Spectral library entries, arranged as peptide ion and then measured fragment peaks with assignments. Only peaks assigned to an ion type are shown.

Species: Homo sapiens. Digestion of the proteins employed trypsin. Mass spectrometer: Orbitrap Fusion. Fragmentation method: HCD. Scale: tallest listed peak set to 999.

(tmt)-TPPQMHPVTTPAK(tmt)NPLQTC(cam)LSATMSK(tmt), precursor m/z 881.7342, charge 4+
<peaks>
#1 110.071:660 (immonium H)
#2 230.170:358 (intact tag)
#3 331.218:262 (b(1))
#4 376.276:284 (y(1))
#5 454.212:127 (PPQM internal)
#6 461.244:652 (b(6)^2+)
#7 463.307:316 (y(2))
#8 559.304:253 (b(8)^2+)
#9 591.272:159 (PPQMH internal)
#10 594.348:300 (y(3))
#11 600.824:142 (b(9)-H2O^2+)
#12 653.382:449 (b(4))
#13 653.701:137 (b(14)^3+)
#14 695.396:455 (y(4))
#15 723.745:185 (b(16)^3+)
#16 756.426:243 (a(5))
#17 766.435:577 (y(5))
#18 783.422:111 (y(12)^2+)
#19 784.423:999 (b(5))
#20 853.466:762 (y(6))
#21 877.230:184 (precursor-H2O^4+)
#22 877.479:192 (precursor-NH3^4+)
#23 877.725:250 (precursor-NH3^4+ iso1)
#24 893.489:149 (a(6))
#25 914.164:126 (y(21)^3+)
#26 921.483:672 (b(6))
#27 966.551:271 (y(7))
#28 980.052:161 (b(14)^2+)
#29 1065.233:134 (y(25)^3+)
#30 1103.112:710 (y(16)^2+)
#31 1126.582:196 (y(8))
#32 1153.637:171 (y(17)^2+)
#33 1204.157:346 (y(18)^2+)
#34 1227.629:322 (y(9))
#35 1253.690:153 (y(19)^2+)
#36 1293.208:165 (y(20)-H2O^2+)
#37 1302.218:833 (y(20)^2+)
#38 1355.691:159 (y(10))
#39 1565.814:191 (y(12))
</peaks>
How sure: very strong

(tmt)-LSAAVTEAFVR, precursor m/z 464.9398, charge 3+
<peaks>
#1 102.055:42 (immonium E)
#2 120.081:47 (immonium F)
#3 158.092:20 (y(1)-NH3)
#4 173.129:13 (VT-CO internal)
#5 175.119:150 (y(1))
#6 183.113:19 (VT-H2O internal)
#7 191.118:12 (AF-CO internal)
#8 201.087:10 (EA internal)
#9 201.123:17 (VT internal)
#10 203.103:81 (TE-CO internal)
#11 211.132:11 (y(3)^2+)
#12 213.087:18 (TE-H2O internal)
#13 219.113:28 (AF internal)
#14 219.149:24 (FV-CO internal)
#15 230.170:28 (intact tag)
#16 231.098:78 (TE internal)
#17 247.144:15 (FV internal)
#18 257.161:58 (y(2)-NH3)
#19 274.187:55 (y(2))
#20 302.134:39 (TEA internal)
#21 315.259:17 (a(1))
#22 343.254:51 (b(1))
#23 348.155:14 (EAF internal)
#24 404.229:28 (y(3)-NH3)
#25 412.275:18 (b(2)-H2O)
#26 421.256:147 (y(3))
#27 430.286:103 (b(2))
#28 449.203:15 (TEAF internal)
#29 473.329:74 (a(3))
#30 475.266:14 (y(4)-NH3)
#31 483.313:27 (b(3)-H2O)
#32 492.293:428 (y(4))
#33 501.323:461 (b(3))
#34 544.366:108 (a(4))
#35 572.361:999 (b(4))
#36 603.325:46 (y(5)-H2O)
#37 621.336:297 (y(5))
#38 643.435:46 (a(5))
#39 671.430:233 (b(5))
#40 704.373:22 (y(6)-H2O)
#41 722.384:441 (y(6))
#42 754.467:73 (b(6)-H2O)
#43 772.478:35 (b(6))
#44 803.443:15 (y(7)-H2O)
#45 821.452:34 (y(7))
</peaks>
How sure: very strong

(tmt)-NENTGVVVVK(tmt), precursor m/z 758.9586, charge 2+
<peaks>
#1 230.170:874 (intact tag)
#2 344.213:184 (b(1))
#3 376.276:999 (y(1))
#4 445.261:109 (a(2))
#5 473.255:353 (b(2))
#6 475.344:651 (y(2))
#7 574.414:338 (y(3))
#8 587.299:202 (b(3))
#9 660.352:77 (a(4))
#10 673.482:345 (y(4))
#11 688.348:162 (b(4))
#12 745.369:288 (b(5))
#13 749.949:243 (precursor-H2O^2+)
#14 750.448:811 (precursor-NH3^2+)
#15 772.550:71 (y(5))
#16 816.442:166 (a(6))
#17 829.572:301 (y(6))
#18 844.437:580 (b(6))
#19 930.624:132 (y(7))
#20 943.505:632 (b(7))
#21 1042.574:519 (b(8))
#22 1044.662:247 (y(8))
#23 1141.643:343 (b(9))
#24 1173.697:216 (y(9))
</peaks>
How sure: very strong

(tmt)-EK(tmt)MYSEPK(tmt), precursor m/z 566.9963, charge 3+
<peaks>
#1 230.170:885 (intact tag)
#2 358.740:113 (b(2)^2+)
#3 359.213:128 (b(1))
#4 376.276:684 (y(1))
#5 424.259:208 (b(3)^2+)
#6 473.329:999 (y(2))
#7 505.791:301 (b(4)^2+)
#8 549.308:216 (b(5)^2+)
#9 560.992:125 (precursor-H2O^3+)
#10 613.829:765 (b(6)^2+)
#11 670.887:240 (y(7)^2+)
#12 689.405:320 (y(4))
#13 852.470:197 (y(5))
#14 1226.647:226 (b(6))
</peaks>
How sure: very strong

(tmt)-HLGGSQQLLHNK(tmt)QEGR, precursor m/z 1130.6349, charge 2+
<peaks>
#1 175.118:32 (y(1))
#2 230.170:356 (intact tag)
#3 232.141:133 (y(2))
#4 339.235:92 (a(1))
#5 361.183:41 (y(3))
#6 367.229:384 (b(1))
#7 452.320:40 (a(2))
#8 480.313:270 (b(2))
#9 489.243:55 (y(4))
#10 537.335:62 (b(3))
#11 594.356:53 (b(4))
#12 681.388:44 (b(5))
#13 809.445:70 (b(6))
#14 846.498:73 (y(5))
#15 890.983:38 (y(14)^2+)
#16 937.507:130 (b(7))
#17 943.523:51 (y(6)-NH3)
#18 947.529:196 (y(15)^2+)
#19 960.543:152 (y(6))
#20 1015.068:52 (b(14)^2+)
#21 1043.579:76 (b(15)^2+)
#22 1050.592:147 (b(8))
#23 1080.576:50 (y(7)-NH3)
#24 1097.600:289 (y(7))
#25 1121.631:258 (precursor-H2O^2+)
#26 1122.126:999 (precursor-NH3^2+)
#27 1163.675:182 (b(9))
#28 1193.655:34 (y(8)-NH3)
#29 1210.681:165 (y(8))
#30 1300.727:111 (b(10))
#31 1323.770:80 (y(9))
#32 1414.771:62 (b(11))
#33 1451.829:75 (y(10))
#34 1579.884:37 (y(11))
#35 1666.924:50 (y(12))
#36 1723.938:80 (y(13))
#37 1763.933:58 (y(14)-NH3)
#38 1780.963:274 (y(14))
#39 1894.047:153 (y(15))
#40 1895.043:199 (y(15) iso1)
</peaks>
How sure: very strong